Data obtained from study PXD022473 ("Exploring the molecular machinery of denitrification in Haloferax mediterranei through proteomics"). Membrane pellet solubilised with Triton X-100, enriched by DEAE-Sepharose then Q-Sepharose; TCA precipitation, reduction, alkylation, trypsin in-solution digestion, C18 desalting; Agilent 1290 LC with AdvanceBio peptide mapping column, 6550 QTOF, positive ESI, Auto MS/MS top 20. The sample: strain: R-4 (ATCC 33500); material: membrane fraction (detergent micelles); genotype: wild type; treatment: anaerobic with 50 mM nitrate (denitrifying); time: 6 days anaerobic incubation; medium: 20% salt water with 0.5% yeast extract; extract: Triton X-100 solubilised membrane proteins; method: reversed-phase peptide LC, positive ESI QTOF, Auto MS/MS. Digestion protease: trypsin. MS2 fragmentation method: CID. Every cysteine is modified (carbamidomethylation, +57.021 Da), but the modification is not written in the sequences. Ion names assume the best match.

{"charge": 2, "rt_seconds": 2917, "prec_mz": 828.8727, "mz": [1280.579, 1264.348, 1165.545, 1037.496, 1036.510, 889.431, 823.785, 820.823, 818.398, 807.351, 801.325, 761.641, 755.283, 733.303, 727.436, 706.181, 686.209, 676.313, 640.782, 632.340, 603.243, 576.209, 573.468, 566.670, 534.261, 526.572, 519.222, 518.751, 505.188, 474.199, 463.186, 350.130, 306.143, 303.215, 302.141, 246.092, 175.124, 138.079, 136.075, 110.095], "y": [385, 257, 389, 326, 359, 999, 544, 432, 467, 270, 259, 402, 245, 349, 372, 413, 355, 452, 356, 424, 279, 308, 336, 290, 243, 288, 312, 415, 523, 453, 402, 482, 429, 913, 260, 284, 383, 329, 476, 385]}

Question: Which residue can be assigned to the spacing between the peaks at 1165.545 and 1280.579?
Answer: Difference 115.034, in line with aspartate (D) (residue mass 115.027).

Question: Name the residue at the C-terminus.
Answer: Residue: arginine (R).

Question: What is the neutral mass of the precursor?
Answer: 1655.731 Da, calculated as (m/z − 1.00728) × 2.

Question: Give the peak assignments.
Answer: 303.215 = y2 +KR, 632.340 = y5 +VDD, 818.398 = y7 +AD, 889.431 = y8 +A, 1036.510 = y9 +F, 518.751 = y9^2, 1165.545 = y10 +E, 1280.579 = y11 +D, 640.782 = y11^2, 676.313 = y12^2 +A, 306.143 = b3 +AAY, 474.199 = b5-18, 603.243 = b6-18, 733.303 = b14-17^2, 136.075 = Imm-Y

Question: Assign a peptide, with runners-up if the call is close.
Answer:
- AAYADEFAADVDDKR (0.90)